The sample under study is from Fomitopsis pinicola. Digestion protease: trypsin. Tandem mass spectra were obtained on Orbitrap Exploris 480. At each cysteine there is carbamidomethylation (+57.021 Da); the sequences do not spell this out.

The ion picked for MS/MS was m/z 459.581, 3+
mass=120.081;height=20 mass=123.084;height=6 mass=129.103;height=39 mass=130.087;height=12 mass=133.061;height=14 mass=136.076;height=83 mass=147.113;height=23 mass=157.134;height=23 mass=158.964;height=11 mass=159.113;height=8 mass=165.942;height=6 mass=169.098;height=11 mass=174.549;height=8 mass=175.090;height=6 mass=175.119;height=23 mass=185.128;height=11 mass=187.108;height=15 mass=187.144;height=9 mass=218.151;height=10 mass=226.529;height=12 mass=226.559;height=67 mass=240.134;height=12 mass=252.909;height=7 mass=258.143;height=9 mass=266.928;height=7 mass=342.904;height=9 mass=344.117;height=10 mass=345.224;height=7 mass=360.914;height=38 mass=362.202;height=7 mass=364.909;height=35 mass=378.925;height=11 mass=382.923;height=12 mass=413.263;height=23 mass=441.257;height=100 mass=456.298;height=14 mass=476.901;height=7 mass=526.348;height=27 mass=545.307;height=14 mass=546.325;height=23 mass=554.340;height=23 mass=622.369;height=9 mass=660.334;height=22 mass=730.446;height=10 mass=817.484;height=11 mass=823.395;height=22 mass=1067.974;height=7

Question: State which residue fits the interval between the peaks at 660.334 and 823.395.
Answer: The residue matching the gap of 163.061 is tyrosine (Y), residue mass 163.063.

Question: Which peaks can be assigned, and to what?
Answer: 129.103 -> y1-H2O; 130.087 -> y1-NH3; 136.076 -> immonium Y; 147.113 -> y1; 159.113 -> y3++; 218.151 -> y2; 413.263 -> a4; 441.257 -> b4; 526.348 -> a5; 545.307 -> y5; 554.340 -> b5; 660.334 -> y6; 823.395 -> y7

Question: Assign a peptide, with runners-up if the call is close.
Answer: RLNGIYDNNVAK
P(correct): 0.99
Alternative assignments: none
Probably mixed in: VSAILASQK, charge 2, m/z 458.78; its peaks: 187.108 -> b2; 258.143 -> b3; 362.202 -> y3; 546.325 -> y5; 730.446 -> y7; 817.484 -> y8